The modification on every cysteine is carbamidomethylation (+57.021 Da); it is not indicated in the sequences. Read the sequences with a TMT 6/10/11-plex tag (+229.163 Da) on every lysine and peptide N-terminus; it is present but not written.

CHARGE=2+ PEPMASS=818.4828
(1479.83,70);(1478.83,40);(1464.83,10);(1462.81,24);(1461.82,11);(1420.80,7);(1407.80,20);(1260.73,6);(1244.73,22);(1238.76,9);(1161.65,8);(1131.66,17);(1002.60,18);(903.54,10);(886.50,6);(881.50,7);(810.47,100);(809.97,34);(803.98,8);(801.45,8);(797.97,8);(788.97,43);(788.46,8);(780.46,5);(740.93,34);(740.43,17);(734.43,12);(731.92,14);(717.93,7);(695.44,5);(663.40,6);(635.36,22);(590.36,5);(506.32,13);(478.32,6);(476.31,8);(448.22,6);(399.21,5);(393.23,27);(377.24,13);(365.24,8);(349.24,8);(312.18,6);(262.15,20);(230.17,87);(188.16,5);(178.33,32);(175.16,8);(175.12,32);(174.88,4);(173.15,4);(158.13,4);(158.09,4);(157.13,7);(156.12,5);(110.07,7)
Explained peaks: 230.17 is tag ion; 809.97 is prec-NH3^2+; 175.12 is y_1; 262.15 is y_2; 377.24 is b_1; 476.31 is b_2; 349.24 is a_1; 448.22 is y_4; 590.36 is b_3; 158.09 is y_1-NH3
Assignment: FVNQLKGESR [0.90]
Modifications: only the fixed ones
Formula: C67[13C]8H124N18[15N]2O20
Intensity explained: 23%
Bond coverage: 6 of 9
Source protein: MICOS complex subunit MIC60 (IMMT, Q16891)
Location: 709-718
Species: Homo sapiens
Order not shown by the fragments: Q4-K6, G7-E8
Apparently also in the isolation window: YIEVFKSHR (2+), giving 312.18 is y_2; 399.21 is y_3; 506.32 is b_2; 635.36 is b_3; 734.43 is b_4; 881.50 is b_5; 903.54 is y_5; 1002.60 is y_6; 1238.76 is b_6; 1244.73 is y_8

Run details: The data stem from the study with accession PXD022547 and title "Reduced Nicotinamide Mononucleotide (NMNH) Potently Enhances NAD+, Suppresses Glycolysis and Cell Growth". Sample from Homo sapiens. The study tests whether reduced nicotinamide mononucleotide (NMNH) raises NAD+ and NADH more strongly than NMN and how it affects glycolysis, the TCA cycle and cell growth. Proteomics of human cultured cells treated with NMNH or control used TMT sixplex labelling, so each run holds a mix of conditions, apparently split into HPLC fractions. Proteins extracted in 8 M urea, reduced, alkylated, trypsin digested 14 h, TMT sixplex labelled, pooled, desalted, HPLC fractionated; nano-LC-MS/MS on Orbitrap Fusion Lumos in data-dependent acquisition. Experimental condition: material: cultured cells. Proteolysis was carried out with trypsin. Instrument: Orbitrap Fusion Lumos; fragmentation: HCD.